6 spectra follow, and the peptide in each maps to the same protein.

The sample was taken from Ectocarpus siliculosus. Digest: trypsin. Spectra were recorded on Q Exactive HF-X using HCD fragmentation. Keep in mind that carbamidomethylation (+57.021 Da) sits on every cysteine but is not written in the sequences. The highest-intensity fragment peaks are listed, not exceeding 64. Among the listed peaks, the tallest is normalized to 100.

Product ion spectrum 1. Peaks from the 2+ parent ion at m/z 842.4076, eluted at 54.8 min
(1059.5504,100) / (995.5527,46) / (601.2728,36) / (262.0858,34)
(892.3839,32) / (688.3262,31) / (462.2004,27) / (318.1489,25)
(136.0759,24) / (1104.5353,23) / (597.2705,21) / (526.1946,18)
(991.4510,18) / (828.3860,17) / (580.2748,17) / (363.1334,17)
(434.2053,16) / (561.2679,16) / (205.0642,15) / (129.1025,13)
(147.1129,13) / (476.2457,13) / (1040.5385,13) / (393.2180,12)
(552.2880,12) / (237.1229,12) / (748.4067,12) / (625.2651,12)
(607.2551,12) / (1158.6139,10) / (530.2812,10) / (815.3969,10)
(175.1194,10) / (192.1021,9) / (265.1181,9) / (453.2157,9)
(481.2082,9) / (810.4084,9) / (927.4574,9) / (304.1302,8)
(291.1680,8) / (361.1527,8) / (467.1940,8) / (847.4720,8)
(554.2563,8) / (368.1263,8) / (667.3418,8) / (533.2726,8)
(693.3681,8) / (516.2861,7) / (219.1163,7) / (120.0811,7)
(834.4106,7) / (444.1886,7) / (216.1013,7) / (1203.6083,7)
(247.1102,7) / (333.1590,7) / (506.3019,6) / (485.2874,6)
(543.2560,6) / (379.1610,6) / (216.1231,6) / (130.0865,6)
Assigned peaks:
147.1129,y1 +K
291.1680,y3 +SG
476.2457,y5 +GQ
688.3262,y7 +PD
892.3839,y9 +GM(+15.99)
991.4510,y10 +V
1104.5353,y11 +L
1203.6083,y12 +V
318.1489,b3 +LGM(+15.99)
481.2082,b4 +Y
580.2748,b5 +V
693.3681,b6 +L
129.1025,y1-H2O
130.0865,y1-NH3
828.3860,y9-CH4SO
927.4574,y10-CH4SO
1040.5385,y11-CH4SO
453.2157,a4
552.2880,a5
810.4084,prec-CH4SO^2
304.1302,int(VGM(+15.99))
368.1263,int(GM(+15.99)Y)
467.1940,int(GM(+15.99)YV)
136.0759,imm(Y)
Suggested sequence: LGM(+15.99)YVLVGM(+15.99)PDGQSGK (very strong, 99%)

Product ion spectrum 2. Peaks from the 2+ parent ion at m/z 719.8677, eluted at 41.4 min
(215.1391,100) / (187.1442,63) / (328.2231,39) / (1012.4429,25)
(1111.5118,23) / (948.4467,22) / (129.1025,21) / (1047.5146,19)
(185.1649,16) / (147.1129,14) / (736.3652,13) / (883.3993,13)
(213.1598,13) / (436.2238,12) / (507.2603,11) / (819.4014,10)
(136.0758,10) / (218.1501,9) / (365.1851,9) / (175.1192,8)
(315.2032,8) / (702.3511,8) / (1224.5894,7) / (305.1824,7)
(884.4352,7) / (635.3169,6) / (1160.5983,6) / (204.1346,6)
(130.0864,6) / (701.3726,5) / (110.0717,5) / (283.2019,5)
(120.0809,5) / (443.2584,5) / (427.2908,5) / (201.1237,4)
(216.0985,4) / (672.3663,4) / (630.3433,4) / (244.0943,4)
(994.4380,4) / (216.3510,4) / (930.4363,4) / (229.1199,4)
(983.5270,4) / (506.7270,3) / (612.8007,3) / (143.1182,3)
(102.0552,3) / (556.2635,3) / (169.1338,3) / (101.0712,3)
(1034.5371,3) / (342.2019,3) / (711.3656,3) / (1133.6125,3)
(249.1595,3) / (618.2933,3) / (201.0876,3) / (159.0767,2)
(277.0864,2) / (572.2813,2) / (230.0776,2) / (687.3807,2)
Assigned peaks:
147.1129,y1 +K
218.1501,y2 +A
365.1851,y3 +M(+15.99)
436.2238,y4 +A
507.2603,y5 +A
635.3169,y6 +Q
736.3652,y7 +T
883.3993,y8 +M(+15.99)
1012.4429,y9 +E
506.7270,y9^2
1111.5118,y10 +V
556.2635,y10^2
1224.5894,y11 +I
612.8007,y11^2
215.1391,b2 +TL
328.2231,b3 +I
427.2908,b4 +V
129.1025,y1-H2O
130.0864,y1-NH3
201.1237,y2-NH3
443.2584,y5-CH4SO
618.2933,y6-NH3
672.3663,y7-CH4SO
819.4014,y8-CH4SO
948.4467,y9-CH4SO
994.4380,y9-H2O
1047.5146,y10-CH4SO
1160.5983,y11-CH4SO
187.1442,a2
185.1649,int(IV-CO)
213.1598,int(IV)
229.1199,int(VE)
277.0864,int(EM(+15.99))
342.2019,int(IVE)
101.0712,imm(Q)
102.0552,imm(E)
Suggested sequence: TLIVEM(+15.99)TQAAM(+15.99)AK (very strong, 99%)

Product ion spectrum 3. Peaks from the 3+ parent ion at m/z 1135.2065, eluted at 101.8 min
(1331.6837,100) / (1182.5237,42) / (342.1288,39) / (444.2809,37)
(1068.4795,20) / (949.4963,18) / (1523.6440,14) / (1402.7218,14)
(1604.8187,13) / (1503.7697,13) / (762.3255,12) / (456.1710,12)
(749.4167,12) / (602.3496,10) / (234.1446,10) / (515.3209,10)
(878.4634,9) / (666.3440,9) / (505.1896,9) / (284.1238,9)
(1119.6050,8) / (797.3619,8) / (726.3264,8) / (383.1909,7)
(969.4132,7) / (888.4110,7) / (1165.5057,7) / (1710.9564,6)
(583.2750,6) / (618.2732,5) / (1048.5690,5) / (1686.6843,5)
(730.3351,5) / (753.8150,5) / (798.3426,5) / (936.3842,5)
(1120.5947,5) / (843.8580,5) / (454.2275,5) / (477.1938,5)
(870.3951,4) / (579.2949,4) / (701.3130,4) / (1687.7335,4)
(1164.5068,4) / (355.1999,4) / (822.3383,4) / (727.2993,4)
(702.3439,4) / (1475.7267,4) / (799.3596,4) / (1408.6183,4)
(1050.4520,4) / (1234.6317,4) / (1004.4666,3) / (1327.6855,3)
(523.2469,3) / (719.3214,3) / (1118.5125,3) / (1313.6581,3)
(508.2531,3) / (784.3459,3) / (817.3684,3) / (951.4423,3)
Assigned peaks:
234.1446,y2 +SK
444.2809,y4 +PI
515.3209,y5 +A
602.3496,y6 +S
749.4167,y7 +F
878.4634,y8 +E
949.4963,y9 +A
1048.5690,y10 +V
1119.6050,y11 +A
1234.6317,y12 +D
1331.6837,y13 +P
666.3440,y13^2
1402.7218,y14 +A
1503.7697,y15 +T
1604.8187,y16 +T
508.2531,b5
579.2949,b6 +A
726.3264,b7 +M(+15.99)
797.3619,b8 +A
969.4132,b10 +GD
1068.4795,b11 +V
1182.5237,b12 +N
1408.6183,b14 +PE
1523.6440,b15 +D
1164.5068,b12-H2O
1165.5057,b12-NH3
284.1238,int(APD)
342.1288,int(PED)
383.1909,int(PDAV)
454.2275,int(PDAVA)
456.1710,int(NPED)
505.1896,int(PEDY)
583.2750,int(PDAVAE)
618.2732,int(PEDYL)
719.3214,int(PEDYLT)
Suggested sequence: FVGGFAM(+15.99)AGDVNPEDYLTTAPDAVAEFSAPISK (very strong, 99%)

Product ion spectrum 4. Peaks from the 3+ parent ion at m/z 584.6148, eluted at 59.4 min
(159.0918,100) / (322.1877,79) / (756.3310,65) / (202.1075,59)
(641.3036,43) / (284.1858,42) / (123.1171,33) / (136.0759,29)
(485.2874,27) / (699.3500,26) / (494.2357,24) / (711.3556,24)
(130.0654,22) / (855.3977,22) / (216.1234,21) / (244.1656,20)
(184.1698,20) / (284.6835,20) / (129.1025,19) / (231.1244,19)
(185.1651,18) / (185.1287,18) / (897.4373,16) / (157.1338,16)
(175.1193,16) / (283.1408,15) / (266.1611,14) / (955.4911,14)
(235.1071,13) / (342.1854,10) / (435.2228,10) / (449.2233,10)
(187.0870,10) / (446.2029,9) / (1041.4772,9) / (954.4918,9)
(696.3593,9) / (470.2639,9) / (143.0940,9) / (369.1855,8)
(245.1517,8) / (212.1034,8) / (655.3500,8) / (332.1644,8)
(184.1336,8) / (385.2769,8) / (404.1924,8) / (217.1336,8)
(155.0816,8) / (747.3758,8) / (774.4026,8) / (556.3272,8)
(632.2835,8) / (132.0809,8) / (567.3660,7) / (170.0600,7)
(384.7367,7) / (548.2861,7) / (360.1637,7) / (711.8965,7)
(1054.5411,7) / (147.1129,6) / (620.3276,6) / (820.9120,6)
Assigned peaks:
175.1193,y1 +R
322.1877,y2 +F
494.2357,y4 +GD
641.3036,y5 +F
756.3310,y6 +D
855.3977,y7 +V
1041.4772,y8 +W
266.1611,b2 +KH
711.3556,b6
897.4373,b7 +W
449.2233,b7^2
212.1034,int(PN)
235.1071,int(AY)
283.1408,int(PNA)
446.2029,int(PNAY)
632.2835,int(PNAYW)
136.0759,imm(Y)
159.0918,imm(W)
Suggested sequence: KHPNAYWVDFGDFR (very strong, 99%)

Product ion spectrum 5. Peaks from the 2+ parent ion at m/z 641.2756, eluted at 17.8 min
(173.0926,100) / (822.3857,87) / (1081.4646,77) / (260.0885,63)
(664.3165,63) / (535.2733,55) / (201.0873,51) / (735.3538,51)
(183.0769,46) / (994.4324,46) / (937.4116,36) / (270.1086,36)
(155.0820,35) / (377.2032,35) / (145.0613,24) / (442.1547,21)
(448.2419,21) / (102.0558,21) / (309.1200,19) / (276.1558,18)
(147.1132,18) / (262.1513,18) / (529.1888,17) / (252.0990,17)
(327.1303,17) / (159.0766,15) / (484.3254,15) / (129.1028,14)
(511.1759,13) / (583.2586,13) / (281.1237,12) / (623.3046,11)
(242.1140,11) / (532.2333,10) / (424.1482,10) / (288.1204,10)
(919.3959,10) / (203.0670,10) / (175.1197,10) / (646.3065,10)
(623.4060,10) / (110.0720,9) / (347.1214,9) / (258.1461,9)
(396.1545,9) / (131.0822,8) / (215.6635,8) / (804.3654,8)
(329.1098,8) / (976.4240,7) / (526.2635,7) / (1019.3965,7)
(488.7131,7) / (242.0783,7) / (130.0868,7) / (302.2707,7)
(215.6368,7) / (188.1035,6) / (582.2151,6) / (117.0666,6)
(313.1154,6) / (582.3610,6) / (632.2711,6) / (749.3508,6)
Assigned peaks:
147.1132,y1 +K
276.1558,y2 +E
377.2032,y3 +T
448.2419,y4 +A
535.2733,y5 +S
664.3165,y6 +E
735.3538,y7 +A
822.3857,y8 +S
937.4116,y9 +D
994.4324,y10 +G
1081.4646,y11 +S
201.0873,b2 +EA
288.1204,b3 +S
129.1028,y1-H2O
130.0868,y1-NH3
258.1461,y2-H2O
646.3065,y6-H2O
919.3959,y9-H2O
976.4240,y10-H2O
488.7131,y10-H2O^2
532.2333,y11-H2O^2
183.0769,b2-H2O
270.1086,b3-H2O
327.1303,b4-H2O
442.1547,b5-H2O
529.1888,b6-H2O
102.0558,a1
173.0926,a2
632.2711,prec-H2O^2
117.0666,int(SG-CO)
131.0822,int(AS-CO)
145.0613,int(SG)
159.0766,int(AS)
203.0670,int(DS)
242.0783,int(SGD-H2O)
260.0885,int(SGD)
347.1214,int(SGDS)
Suggested sequence: EASGDSAESATEK (very strong, 99%)

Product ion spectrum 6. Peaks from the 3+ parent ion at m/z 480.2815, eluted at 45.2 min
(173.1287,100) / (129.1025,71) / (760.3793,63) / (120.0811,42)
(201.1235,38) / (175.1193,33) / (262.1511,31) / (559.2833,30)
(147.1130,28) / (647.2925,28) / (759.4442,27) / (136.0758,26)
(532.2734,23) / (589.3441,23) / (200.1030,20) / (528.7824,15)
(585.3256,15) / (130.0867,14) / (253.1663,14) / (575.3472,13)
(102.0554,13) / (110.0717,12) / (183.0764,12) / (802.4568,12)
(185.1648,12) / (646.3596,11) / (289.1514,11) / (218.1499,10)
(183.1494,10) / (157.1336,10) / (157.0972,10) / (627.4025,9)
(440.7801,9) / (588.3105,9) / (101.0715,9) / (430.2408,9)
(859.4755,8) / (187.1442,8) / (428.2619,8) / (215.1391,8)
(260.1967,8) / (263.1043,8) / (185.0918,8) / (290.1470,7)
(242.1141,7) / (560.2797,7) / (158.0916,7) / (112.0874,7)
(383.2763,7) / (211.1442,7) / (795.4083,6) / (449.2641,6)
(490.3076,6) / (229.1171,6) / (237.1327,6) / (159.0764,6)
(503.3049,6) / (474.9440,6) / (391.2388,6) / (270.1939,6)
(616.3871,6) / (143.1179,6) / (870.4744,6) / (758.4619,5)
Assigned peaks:
175.1193,y1 +R
262.1511,y2 +S
559.2833,y5 +PAE
528.7824,y9^2
585.3256,y10^2 +L
270.1939,b2 +LR
383.2763,b3 +L
627.4025,b5 +PF
440.7801,b7^2 +PR
589.3441,b10^2 +PAE
158.0916,y1-NH3
795.4083,y7-NH3
253.1663,b2-NH3
102.0554,imm(E)
112.0874,imm(R-NH3)
120.0811,imm(F)
Suggested sequence: LRLPFPRPAESR (very strong, 99%)

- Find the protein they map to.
  Uncharacterized protein (Esi_0039_0042, D7FZW7).

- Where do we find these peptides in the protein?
  EASGDSAESATEK (2-14), KHPNAYWVDFGDFR (164-177), FVGGFAMAGDVNPEDYLTTAPDAVAEFSAPISK (189-221), LGMYVLVGMPDGQSGK (256-271), LRLPFPRPAESR (272-283), TLIVEMTQAAMAK (288-300).

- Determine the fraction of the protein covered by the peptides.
  Coverage by residue: 101 of 300 (34%).